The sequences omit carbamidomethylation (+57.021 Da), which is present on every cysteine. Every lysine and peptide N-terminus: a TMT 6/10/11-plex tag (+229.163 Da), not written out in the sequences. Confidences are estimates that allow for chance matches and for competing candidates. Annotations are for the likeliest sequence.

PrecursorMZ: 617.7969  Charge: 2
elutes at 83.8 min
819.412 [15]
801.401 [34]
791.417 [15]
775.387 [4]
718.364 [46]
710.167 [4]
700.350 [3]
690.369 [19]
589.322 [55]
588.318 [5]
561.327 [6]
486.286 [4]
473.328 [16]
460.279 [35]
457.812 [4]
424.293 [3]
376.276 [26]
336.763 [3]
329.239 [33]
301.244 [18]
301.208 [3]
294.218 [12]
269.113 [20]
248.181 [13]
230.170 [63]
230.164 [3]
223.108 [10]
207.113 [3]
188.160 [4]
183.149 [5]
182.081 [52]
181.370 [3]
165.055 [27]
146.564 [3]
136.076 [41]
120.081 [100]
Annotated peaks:
  182.081 y1+ +Y
  269.113 y2+ +S
  329.239 b1+ +V
  460.279 b2+ +M
  589.322 b3+ +E
  718.364 b4+ +E
  819.412 b5+ +T
  700.350 b4-H2O+
  801.401 b5-H2O+
  301.244 a1+
  561.327 a3+
  690.369 a4+
  791.417 a5+
  120.081 imm F
  136.076 imm Y
  230.170 whole tag
Candidates: {"VMEETFSY": "99%"}
PTMs: only the fixed ones
Share of listed intensity explained: 78%
Bond coverage: 7 of 7
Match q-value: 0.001
Species: Mus musculus
Precursor neutral mass: 1233.579 Da
Peptide ends: one end was not made by the enzyme
Order taken from the database: none

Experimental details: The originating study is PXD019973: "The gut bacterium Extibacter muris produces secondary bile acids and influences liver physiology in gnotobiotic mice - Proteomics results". The sample material stems from Mus musculus. Recorded for this sample: material: liver. The protease used was trypsin. Acquisition was done on Q Exactive HF.